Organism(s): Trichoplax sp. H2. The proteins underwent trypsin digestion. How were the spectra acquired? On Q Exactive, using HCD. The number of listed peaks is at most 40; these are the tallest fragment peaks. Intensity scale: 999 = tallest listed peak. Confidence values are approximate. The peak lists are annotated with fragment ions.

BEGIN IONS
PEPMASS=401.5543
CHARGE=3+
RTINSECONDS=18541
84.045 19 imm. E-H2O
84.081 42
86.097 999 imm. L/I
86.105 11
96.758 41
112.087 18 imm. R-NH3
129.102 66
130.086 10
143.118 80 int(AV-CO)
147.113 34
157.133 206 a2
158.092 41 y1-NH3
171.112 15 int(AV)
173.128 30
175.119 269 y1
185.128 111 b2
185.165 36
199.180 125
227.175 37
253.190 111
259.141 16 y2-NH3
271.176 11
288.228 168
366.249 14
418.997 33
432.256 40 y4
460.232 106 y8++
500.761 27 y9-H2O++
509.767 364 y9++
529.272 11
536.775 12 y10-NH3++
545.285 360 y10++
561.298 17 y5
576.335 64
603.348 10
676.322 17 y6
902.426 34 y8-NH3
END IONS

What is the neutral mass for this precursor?
1201.641 Da, the result of (m/z minus 1.00728) times 3.

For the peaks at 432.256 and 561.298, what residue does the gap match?
The difference is 129.042, which corresponds to glutamate (E), residue mass 129.043.

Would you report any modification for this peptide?
No modifications to list.

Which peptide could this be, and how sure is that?
1. IAVSRDEGVTR	0.99

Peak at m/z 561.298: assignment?
The annotation at m/z 561.298 is y5, which stands for the last 5 residues (EGVTR), charge 1+.

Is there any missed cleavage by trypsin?
Yes; the enzyme missed 1, after R5.

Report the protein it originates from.
Translocon-associated protein subunit gamma (TRIADDRAFT_57750, B3S0B2, Trichoplax adhaerens), residues 86 to 96.

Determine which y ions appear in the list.
y1, y4, y5, y6, y8, y9 and y10.